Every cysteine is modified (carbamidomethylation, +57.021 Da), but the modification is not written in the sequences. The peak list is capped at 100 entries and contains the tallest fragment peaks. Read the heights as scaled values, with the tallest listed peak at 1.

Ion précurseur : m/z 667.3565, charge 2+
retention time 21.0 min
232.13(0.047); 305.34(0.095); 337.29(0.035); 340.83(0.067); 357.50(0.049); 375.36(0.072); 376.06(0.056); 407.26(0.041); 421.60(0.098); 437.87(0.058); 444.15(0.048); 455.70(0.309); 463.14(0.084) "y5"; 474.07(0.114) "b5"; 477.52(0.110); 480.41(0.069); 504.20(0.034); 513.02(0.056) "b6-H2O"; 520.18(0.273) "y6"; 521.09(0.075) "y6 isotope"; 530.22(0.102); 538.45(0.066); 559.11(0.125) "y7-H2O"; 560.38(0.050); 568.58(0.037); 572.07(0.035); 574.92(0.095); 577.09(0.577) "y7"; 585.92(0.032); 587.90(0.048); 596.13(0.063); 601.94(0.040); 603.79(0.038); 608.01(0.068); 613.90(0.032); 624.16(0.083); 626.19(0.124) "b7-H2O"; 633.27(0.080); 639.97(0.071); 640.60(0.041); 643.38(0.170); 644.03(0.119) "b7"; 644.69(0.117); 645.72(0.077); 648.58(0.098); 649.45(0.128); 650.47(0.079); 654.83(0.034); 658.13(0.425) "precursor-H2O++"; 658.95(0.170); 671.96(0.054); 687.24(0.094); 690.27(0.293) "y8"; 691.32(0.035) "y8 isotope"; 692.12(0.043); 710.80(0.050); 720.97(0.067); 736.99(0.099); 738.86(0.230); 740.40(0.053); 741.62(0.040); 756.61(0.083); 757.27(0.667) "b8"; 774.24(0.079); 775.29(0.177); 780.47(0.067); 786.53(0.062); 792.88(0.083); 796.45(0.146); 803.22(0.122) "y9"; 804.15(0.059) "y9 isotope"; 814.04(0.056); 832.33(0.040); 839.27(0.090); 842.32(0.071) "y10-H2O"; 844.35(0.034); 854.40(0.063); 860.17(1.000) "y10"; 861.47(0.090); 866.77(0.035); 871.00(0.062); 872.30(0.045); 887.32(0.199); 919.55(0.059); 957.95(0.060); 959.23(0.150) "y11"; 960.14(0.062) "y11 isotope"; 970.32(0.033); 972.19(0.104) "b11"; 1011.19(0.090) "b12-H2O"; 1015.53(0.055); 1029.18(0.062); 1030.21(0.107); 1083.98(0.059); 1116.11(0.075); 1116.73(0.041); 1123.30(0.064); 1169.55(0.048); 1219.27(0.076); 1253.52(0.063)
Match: SGETVGIIGGTGSAK
Est. probability: 99%
Runners-up: none in contention
Formula: C55H96N16O22
Calculated monoisotopic mass: 1332.6885 Da
Intensity explained: 44%
Backbone bonds with an ion: 8 of 14
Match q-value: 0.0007
Species: Trichococcus patagoniensis

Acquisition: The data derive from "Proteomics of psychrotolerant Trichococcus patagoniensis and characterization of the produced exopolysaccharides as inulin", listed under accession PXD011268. Organism(s): Trichococcus patagoniensis. The study examines cold adaptation in the psychrotolerant bacterium Trichococcus patagoniensis, which grows best at 30 °C but can grow below 0 °C and produces exopolysaccharide in the cold. Proteomes of cells grown at 0 °C and 30 °C were compared in quadruplicate cultures. Each sample was split into 4 gel slices, and the exopolysaccharide was characterised. Conditions of this sample: strain: DSM 18806T; material: cells; treatment: growth at 0 °C; extract: French press lysate, in-gel tryptic digest; fraction: gel slice b. Digestion was done with trypsin. The fragmentation method was CID, and the measurements were made on LTQ Orbitrap. Low-resolution MS/MS; allow 0.5 m/z on fragment masses.